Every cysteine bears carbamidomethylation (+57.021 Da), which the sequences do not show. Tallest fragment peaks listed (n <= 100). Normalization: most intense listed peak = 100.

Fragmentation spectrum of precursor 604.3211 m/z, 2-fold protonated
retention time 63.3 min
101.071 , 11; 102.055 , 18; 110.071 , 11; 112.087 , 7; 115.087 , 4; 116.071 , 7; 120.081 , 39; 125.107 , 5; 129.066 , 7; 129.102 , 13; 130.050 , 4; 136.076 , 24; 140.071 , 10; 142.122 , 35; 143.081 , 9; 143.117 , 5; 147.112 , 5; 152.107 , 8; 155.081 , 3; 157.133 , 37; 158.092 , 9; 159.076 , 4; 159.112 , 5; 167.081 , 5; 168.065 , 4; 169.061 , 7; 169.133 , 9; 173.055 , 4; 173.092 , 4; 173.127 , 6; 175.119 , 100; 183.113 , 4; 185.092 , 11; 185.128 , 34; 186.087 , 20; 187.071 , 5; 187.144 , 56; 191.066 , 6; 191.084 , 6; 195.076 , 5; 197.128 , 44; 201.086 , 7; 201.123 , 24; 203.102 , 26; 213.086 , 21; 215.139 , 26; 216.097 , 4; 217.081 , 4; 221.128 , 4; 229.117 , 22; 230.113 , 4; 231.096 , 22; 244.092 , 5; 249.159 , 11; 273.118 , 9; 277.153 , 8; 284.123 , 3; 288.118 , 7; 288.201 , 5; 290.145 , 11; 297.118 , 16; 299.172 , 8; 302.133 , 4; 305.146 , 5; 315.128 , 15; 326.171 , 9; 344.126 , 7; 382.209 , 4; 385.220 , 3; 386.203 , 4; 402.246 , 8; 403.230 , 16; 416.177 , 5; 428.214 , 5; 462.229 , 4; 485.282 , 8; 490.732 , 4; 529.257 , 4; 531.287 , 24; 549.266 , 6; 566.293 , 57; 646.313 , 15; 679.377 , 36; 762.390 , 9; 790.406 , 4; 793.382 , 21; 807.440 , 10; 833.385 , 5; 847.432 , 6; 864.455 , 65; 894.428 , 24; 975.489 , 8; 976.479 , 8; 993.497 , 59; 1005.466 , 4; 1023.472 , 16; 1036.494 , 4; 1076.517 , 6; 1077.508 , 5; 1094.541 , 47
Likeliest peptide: ITEGQIYIDR, 0.99
Modifications: none
Monoisotopic mass: 1206.6245 Da
Error: +2.6 ppm
Intensity explained: 63%
Cleavages seen: 9 of 9
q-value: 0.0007
Specificity: one end was not made by the enzyme
Labelled peaks: [(101.071, "immonium Q"), (102.055, "immonium E"), (112.087, "immonium R-NH3"), (136.076, "immonium Y"), (158.092, "y1-NH3"), (159.076, "internal EG-CO"), (169.061, "internal EG-H2O"), (175.119, "y1"), (186.087, "internal GQ"), (187.071, "internal EG"), (187.144, "a2"), (197.128, "b2-H2O"), (201.123, "internal ID-CO"), (203.102, "internal TE-CO"), (213.086, "internal TE-H2O"), (215.139, "b2"), (229.117, "internal ID"), (231.096, "internal TE"), (249.159, "internal IY-CO"), (273.118, "y2-NH3"), (277.153, "internal IY"), (288.118, "internal TEG"), (290.145, "y2"), (297.118, "internal EGQ-H2O"), (299.172, "internal GQI"), (315.128, "internal EGQ"), (326.171, "b3-H2O"), (385.220, "y3-H2O"), (386.203, "y3-NH3"), (403.230, "y3"), (416.177, "internal TEGQ"), (428.214, "internal EGQI"), (529.257, "b5"), (549.266, "y4-NH3"), (566.293, "y4"), (679.377, "y5"), (790.406, "y6-NH3"), (807.440, "y6"), (847.432, "y7-NH3"), (864.455, "y7"), (975.489, "y8-H2O"), (976.479, "y8-NH3"), (993.497, "y8"), (1094.541, "y9")]

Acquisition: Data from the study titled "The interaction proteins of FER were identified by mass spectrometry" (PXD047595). The analysed material came from Arabidopsis thaliana. Recorded for this sample: genotype: FER-GFP transgenic; treatment: FER-GFP pull-down. Cleaved with trypsin. Measured on Q Exactive Plus (HCD).